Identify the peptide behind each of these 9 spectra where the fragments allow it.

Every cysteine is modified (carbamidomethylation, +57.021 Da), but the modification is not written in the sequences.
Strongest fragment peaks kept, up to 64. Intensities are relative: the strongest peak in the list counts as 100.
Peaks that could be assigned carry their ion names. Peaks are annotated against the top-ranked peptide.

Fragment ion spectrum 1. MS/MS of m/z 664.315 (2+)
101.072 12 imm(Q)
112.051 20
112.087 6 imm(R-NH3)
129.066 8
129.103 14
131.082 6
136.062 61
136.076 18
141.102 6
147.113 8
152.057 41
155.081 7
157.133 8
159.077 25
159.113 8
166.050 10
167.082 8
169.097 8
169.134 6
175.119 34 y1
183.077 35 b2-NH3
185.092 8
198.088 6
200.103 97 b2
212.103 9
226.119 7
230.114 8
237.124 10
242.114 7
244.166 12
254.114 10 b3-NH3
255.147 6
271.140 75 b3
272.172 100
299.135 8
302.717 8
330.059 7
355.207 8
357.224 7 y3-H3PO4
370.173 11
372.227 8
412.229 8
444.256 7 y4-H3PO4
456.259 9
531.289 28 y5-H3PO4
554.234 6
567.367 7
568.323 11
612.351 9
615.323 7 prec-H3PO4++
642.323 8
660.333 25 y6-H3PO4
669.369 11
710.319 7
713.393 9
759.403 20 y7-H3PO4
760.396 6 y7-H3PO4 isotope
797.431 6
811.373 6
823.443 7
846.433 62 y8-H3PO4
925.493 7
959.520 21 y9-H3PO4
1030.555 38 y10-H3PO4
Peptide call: AQALSVESSIS(ph)R
Match confidence: more likely than not
Runners-up: AQALSVESS(ph)ISR - less likely; AQALSVES(ph)SISR - less likely
Localization is not certain.

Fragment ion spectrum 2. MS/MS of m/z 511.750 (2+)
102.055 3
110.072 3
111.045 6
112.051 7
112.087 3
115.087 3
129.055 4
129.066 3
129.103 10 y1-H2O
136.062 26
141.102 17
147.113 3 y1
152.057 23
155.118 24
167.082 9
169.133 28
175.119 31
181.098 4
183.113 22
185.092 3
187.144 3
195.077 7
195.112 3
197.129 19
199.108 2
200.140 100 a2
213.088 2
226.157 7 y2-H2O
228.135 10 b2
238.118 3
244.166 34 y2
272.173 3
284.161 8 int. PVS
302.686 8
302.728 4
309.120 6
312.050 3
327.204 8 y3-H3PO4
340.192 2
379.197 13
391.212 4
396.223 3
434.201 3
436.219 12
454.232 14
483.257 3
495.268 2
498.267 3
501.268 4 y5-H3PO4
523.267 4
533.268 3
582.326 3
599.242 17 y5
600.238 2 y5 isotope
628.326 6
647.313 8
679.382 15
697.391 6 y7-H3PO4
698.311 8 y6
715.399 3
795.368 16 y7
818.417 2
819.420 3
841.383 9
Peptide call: NIPVSST(ph)PK
Match confidence: highly likely
Runners-up: NIPVSS(ph)TPK - less likely; NIPVS(ph)STPK - less likely
Localization is not certain.
Formula: C41H72N11O17P

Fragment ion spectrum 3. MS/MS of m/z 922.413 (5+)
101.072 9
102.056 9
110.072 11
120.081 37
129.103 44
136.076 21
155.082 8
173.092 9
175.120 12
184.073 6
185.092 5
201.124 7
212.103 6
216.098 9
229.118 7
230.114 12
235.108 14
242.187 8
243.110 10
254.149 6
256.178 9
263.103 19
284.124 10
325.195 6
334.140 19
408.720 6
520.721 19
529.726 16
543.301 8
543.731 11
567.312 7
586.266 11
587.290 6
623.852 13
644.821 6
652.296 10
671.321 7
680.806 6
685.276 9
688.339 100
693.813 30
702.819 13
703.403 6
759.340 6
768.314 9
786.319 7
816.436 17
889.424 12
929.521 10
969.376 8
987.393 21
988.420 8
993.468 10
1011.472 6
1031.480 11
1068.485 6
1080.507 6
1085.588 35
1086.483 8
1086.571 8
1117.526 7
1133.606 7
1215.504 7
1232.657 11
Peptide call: unknown

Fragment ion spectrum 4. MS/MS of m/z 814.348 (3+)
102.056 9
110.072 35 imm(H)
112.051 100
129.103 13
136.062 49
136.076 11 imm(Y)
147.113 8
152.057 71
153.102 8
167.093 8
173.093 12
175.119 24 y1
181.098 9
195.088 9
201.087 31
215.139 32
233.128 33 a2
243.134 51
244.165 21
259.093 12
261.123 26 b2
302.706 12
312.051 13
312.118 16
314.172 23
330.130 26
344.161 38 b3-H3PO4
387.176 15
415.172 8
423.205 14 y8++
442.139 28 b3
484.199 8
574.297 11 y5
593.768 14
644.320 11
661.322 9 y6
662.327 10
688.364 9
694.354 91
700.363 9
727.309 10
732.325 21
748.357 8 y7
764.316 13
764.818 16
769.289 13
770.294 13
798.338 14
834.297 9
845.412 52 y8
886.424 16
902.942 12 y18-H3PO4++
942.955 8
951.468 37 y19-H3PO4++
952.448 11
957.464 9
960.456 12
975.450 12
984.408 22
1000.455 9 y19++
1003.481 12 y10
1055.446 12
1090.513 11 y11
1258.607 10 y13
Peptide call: PYT(ph)PPSHRS(ph)PASSAPSSPSQSR
Match confidence: more likely than not
Runners-up: PYT(ph)PPS(ph)HRSPASSAPSSPSQSR - less likely
Localization is not certain.

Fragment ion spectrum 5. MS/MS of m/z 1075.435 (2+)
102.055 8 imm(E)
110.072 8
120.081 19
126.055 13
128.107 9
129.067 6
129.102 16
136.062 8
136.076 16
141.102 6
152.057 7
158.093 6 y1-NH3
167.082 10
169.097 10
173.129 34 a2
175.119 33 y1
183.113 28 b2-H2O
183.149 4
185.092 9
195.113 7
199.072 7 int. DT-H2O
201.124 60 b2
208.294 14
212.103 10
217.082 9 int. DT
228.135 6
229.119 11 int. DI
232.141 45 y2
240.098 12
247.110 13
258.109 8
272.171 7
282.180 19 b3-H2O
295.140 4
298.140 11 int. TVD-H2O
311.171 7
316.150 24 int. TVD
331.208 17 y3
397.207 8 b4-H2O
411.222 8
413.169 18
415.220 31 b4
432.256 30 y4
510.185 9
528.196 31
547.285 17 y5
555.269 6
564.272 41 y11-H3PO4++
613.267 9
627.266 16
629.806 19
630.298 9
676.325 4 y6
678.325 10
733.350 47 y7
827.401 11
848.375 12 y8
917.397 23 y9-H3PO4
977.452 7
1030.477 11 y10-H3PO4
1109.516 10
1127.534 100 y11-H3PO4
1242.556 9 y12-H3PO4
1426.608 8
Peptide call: VTVDIS(ph)DDPIS(ph)DGEDTVGR
Match confidence: almost certain
Formula: C81H134N22O42P2

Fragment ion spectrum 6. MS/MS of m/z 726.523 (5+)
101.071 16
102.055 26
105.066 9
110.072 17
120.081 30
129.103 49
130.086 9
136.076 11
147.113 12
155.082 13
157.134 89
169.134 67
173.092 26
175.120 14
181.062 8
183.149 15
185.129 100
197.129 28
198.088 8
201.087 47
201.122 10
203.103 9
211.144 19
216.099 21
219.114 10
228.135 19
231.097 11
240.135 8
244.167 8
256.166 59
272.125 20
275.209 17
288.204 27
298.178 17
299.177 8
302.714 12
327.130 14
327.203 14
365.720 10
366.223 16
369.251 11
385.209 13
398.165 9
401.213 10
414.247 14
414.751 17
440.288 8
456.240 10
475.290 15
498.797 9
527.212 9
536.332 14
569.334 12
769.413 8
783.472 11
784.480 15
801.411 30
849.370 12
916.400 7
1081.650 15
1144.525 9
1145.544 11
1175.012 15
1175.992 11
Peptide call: unassigned

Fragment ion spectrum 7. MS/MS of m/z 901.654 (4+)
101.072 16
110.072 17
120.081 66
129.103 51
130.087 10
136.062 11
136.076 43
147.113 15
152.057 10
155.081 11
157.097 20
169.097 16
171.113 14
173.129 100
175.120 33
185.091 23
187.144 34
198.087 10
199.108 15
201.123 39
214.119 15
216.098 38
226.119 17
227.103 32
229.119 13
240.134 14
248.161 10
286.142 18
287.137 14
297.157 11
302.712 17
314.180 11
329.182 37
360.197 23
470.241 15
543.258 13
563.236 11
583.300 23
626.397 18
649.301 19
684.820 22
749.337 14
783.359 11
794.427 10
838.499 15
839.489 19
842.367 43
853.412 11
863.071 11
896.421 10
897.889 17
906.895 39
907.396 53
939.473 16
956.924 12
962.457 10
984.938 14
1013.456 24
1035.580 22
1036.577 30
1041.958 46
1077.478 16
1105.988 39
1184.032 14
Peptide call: unknown

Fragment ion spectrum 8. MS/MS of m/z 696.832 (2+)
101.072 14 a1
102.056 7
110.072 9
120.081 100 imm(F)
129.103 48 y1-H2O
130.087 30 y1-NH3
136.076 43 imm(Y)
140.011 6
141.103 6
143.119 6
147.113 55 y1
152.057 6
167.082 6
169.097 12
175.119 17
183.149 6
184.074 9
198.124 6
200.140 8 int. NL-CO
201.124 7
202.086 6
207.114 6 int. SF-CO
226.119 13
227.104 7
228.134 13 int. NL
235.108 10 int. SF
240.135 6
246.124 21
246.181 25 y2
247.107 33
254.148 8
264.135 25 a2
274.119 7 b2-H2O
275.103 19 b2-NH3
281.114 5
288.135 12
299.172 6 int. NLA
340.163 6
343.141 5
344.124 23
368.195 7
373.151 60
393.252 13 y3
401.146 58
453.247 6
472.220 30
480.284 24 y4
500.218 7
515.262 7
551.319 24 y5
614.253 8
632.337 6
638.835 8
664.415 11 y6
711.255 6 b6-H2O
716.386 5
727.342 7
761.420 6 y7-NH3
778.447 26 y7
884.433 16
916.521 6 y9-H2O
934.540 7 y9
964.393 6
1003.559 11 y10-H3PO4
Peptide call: QYS(ph)GVNLASFVK
Match confidence: almost certain
Formula: C60H94N15O21P

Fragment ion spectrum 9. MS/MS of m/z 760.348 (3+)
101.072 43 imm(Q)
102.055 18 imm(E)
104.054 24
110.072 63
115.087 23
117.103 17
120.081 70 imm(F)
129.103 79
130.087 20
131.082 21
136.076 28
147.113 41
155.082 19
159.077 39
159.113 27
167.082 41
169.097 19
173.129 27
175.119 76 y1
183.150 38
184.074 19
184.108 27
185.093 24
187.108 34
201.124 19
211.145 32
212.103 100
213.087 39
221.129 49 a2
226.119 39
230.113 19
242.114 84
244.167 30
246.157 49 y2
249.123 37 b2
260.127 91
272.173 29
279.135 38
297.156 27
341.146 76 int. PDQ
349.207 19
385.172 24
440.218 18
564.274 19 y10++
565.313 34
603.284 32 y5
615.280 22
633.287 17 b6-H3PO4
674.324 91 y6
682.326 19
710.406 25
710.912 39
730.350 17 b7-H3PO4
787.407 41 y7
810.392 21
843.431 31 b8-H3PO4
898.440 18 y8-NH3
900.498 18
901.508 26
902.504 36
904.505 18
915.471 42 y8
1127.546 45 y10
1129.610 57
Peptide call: TFLS(ph)SDPLPNPDQLANNEAR
Match confidence: about even
Runners-up: TFLSS(ph)DPLPNPDQLANNEAR - about even
Localization is not certain.

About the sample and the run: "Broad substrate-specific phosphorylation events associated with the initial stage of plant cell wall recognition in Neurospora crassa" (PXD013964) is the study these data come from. The biological source of the sample is Neurospora crassa. The instrument was Q Exactive.